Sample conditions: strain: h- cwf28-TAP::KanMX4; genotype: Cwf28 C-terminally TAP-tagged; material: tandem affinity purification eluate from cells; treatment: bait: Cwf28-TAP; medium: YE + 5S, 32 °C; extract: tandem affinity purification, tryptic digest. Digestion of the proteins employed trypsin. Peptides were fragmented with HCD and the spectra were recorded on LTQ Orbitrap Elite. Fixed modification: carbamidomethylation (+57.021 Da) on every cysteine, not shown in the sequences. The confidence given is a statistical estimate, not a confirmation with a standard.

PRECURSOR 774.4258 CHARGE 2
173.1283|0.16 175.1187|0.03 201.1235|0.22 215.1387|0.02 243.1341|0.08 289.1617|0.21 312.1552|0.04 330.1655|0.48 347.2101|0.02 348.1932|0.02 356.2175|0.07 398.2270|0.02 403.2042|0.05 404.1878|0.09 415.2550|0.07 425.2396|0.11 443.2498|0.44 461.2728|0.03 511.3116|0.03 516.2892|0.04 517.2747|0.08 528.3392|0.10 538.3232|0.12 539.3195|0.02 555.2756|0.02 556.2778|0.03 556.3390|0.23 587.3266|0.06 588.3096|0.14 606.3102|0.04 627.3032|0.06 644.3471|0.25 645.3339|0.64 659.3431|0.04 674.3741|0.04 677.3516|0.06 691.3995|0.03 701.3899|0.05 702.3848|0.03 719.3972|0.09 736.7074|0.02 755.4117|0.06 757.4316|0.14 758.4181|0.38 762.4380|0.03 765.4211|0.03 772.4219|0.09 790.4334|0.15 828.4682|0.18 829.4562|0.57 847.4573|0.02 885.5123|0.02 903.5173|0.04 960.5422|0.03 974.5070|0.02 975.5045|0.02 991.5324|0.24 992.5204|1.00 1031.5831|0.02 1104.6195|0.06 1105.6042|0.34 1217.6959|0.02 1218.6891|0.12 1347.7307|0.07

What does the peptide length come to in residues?
Residue count: 14.

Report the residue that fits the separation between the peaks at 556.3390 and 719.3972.
Peak-to-peak difference 163.0582; matches tyrosine (Y), residue mass 163.0633.

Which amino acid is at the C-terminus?
Arginine [R].

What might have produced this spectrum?
SLELLYALGALN[+0.9840]NR, probability 95%

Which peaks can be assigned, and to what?
- 992.52: y9
- 645.33: y6
- 829.46: y8
- 330.17: b3
- 443.25: b4
- 758.42: y7
- 1105.60: y10
- 556.34: b5
- 201.12: b2
- 289.16: y2
- 173.13: a2
- 790.43: b7
- 588.31: y5
- 1218.69: y11
- 538.32: b5-H2O
- 425.24: b4-H2O
- 528.34: a5
- 404.19: y3
- 772.42: b7-H2O
- 719.40: b6
- 243.13: internal LE
- 517.27: y4
- 1347.73: y12
- 415.26: a4
- 356.22: internal LEL
- 701.39: b6-H2O
- 674.37: y12^2+
- 903.52: b8
- 312.16: b3-H2O
- 960.54: b9
- 762.44: a7
- 175.12: y1
- 765.42: p-H2O^2+
- 691.40: a6
- 348.19: internal LYA
- 1031.58: b10
- 215.14: internal LE-CO
- 975.50: y9-NH3
- 885.51: b8-H2O

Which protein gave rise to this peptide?
Pre-mRNA-splicing factor ATP-dependent RNA helicase-like protein cdc28 (cdc28, Q10752), residues 811 to 824.

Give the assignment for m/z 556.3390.
Ion: b5. m/z: 556.3390. Corresponds to the first 5 residues (SLELL), charge 1+.

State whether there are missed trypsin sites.
No, none.

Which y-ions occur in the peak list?
y1, y2, y3, y4, y5, y6, y7, y8, y9, y10, y11 and y12.